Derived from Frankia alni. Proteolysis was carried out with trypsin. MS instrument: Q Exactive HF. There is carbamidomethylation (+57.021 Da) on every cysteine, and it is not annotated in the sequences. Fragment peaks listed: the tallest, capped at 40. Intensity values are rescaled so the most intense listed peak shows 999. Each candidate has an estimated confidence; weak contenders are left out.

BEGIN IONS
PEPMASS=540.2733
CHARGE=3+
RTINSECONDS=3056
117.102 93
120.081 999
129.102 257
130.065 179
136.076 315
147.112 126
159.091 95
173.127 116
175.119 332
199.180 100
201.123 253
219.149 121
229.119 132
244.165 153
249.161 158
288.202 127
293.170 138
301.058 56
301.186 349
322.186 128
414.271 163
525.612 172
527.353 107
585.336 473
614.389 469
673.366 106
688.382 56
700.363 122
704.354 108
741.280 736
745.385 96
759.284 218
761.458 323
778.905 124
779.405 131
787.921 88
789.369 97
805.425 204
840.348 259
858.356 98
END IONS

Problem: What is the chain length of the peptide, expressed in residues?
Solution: 15 residues in total.

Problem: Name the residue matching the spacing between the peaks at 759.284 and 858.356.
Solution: The two peaks differ by 99.072; this matches valine (V), residue mass 99.068.

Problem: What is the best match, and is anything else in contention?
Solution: EDGREGDVFSLIGPK
Confidence: very strong

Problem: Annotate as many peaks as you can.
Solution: immonium F at 120.081; y1-H2O at 129.102; y1 at 147.112; int(SL-CO) at 173.127; int(SL) at 201.123; y2 at 244.165; y3 at 301.186; y4 at 414.271; y5 at 527.353; y6 at 614.389; b7-H2O at 741.280; y14²⁺ at 745.385; b7 at 759.284; y7 at 761.458; b8-H2O at 840.348; b8 at 858.356

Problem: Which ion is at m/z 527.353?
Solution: m/z 527.353, ion y5, the last 5 residues (LIGPK), charge 1+.

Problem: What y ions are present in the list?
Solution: y1, y2, y3, y4, y5, y6, y7 and y14.

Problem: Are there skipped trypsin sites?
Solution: Missed cleavages: 1; C-terminal to R4.